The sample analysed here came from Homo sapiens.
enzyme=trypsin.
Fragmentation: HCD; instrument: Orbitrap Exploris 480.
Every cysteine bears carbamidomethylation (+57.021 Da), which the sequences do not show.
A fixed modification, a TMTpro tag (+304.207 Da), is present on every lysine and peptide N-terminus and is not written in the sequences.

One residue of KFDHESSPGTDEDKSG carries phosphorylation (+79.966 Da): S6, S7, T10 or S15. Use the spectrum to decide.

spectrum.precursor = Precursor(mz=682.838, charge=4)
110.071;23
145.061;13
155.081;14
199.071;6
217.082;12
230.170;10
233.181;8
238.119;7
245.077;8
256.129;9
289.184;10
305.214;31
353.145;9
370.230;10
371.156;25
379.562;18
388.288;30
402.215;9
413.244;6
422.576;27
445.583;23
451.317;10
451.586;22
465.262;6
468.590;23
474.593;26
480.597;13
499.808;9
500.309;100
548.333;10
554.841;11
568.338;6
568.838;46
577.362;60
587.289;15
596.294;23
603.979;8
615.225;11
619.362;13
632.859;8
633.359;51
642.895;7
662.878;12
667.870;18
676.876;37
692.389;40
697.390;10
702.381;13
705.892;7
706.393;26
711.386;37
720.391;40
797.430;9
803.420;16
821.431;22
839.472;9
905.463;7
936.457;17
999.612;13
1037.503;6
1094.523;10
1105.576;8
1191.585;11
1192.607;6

The peptide is KFDHESSPGTDEDKS[Phospho]G; the site is S15. On the basis of b11 3+ at 603.979 and b11 2+ at 905.463, the site that fits is S15, not T10. b7 3+ at 480.597, b7 2+ at 720.391 and b9 2+ at 797.430: consistent with S15, not with S7. Placement on S15 fits b6 3+ at 451.586, b6 2+ at 676.876 and b7 2+ at 720.391; placement on S6 does not.

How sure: 99%
What each peak is: immonium H 110.07, y2-H3PO4 145.06, internal PG 155.08, internal ES-H2O 199.07, internal ES 217.08, internal PGT-H2O 238.12, internal DE 245.08, internal PGT 256.13, y3-H3PO4 2+ 289.18, cleaved tag 305.21, internal PGTD 371.16, b4 3+ 379.56, b5 3+ 422.58, b6 3+ 451.59, b7 3+ 480.60, b3 2+ 500.31, internal DK 548.33, b4 2+ 568.84, y3-H3PO4 577.36, y9-H3PO4 2+ 596.29, b11 3+ 603.98, internal PGTDED 615.23, b5 2+ 633.36, b6-H2O 2+ 667.87, b6 2+ 676.88, y4-H3PO4 692.39, b7-H2O 2+ 711.39, b7 2+ 720.39, b9 2+ 797.43, y5-H3PO4 821.43, b11 2+ 905.46, y6-H3PO4 936.46, b3 999.61, y7-H3PO4 1037.50, y8-H3PO4 1094.52, y9-H3PO4 1191.59